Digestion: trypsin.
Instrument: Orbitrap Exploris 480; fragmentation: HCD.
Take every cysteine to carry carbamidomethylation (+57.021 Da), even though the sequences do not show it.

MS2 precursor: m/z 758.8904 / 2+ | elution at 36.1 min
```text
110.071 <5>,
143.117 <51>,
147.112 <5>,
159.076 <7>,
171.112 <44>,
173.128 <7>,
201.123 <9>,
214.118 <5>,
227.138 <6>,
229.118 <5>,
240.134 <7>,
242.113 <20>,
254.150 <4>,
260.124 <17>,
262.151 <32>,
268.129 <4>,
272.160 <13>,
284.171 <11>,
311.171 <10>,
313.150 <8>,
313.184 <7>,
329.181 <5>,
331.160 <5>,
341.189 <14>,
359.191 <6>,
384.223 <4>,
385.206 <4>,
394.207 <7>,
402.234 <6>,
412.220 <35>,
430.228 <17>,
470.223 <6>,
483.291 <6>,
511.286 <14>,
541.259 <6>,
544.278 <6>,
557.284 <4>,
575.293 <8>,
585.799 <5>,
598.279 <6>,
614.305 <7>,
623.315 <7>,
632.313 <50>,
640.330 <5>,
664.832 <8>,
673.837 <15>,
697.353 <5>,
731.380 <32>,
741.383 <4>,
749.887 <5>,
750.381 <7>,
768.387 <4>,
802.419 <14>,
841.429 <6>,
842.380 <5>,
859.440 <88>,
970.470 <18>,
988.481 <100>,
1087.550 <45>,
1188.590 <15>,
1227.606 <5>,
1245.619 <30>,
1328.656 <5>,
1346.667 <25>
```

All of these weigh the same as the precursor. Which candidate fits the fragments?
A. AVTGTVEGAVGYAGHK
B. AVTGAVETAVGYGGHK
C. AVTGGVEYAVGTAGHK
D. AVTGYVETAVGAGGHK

Final answer: A, AVTGTVEGAVGYAGHK. The number of matched b and y ions is 20 for A, 11 for B, 12 for C and 11 for D.

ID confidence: 99%
Peak labels: 110.071 imm H, 143.117 a_2, 147.112 y_1, 159.076 internal-TG, 171.112 b_2, 173.128 internal-VT-CO, 201.123 internal-VT, 229.118 internal-VE, 242.113 internal-TGT-H2O, 254.150 b_3-H2O, 260.124 internal-TGT, 272.160 b_3, 284.171 y_2, 311.171 b_4-H2O, 329.181 b_4, 341.189 y_3, 359.191 internal-VTGT, 402.234 a_5, 412.220 b_5-H2O, 430.228 b_5, 511.286 b_6-H2O, 544.278 y_11^2+, 575.293 y_5, 585.799 y_12-H2O^2+, 614.305 y_13-H2O^2+, 623.315 y_13^2+, 632.313 y_6, 640.330 b_7-H2O, 664.832 y_14-H2O^2+, 673.837 y_14^2+, 697.353 b_8-H2O, 731.380 y_7, 749.887 precursor-H2O^2+, 750.381 precursor-NH3^2+, 768.387 b_9-H2O, 802.419 y_8, 859.440 y_9, 970.470 y_10-H2O, 988.481 y_10, 1087.550 y_11, 1188.590 y_12, 1227.606 y_13-H2O, 1245.619 y_13, 1328.656 y_14-H2O, 1346.667 y_14